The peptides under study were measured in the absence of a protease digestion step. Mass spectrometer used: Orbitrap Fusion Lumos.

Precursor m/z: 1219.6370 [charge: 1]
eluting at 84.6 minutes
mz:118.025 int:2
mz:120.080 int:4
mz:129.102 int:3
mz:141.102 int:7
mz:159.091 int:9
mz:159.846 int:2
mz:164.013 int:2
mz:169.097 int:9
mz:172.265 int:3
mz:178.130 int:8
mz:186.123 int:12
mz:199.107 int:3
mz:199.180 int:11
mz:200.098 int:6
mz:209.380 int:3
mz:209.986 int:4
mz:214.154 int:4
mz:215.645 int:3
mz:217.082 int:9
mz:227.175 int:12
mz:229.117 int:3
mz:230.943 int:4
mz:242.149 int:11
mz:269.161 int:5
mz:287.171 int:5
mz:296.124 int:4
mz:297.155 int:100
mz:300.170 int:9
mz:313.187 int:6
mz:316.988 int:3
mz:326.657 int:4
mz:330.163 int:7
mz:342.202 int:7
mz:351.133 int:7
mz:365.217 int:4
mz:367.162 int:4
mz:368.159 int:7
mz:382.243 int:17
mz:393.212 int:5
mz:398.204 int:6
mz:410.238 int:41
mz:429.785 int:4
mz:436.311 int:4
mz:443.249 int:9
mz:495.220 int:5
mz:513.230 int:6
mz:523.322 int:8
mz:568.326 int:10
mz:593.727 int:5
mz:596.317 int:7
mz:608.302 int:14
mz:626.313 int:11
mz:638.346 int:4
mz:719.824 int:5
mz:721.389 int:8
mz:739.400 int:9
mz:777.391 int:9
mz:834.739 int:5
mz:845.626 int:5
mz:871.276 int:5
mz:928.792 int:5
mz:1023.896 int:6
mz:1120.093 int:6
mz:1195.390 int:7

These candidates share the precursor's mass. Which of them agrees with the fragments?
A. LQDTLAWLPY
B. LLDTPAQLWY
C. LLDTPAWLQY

Best fit: B

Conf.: 98%
Peak labels:
imm W 159.091
a2 199.180
b2 227.175
b3 342.202
y2 368.159
b4 443.249
b7-18 721.389
b7 739.400
y6 777.391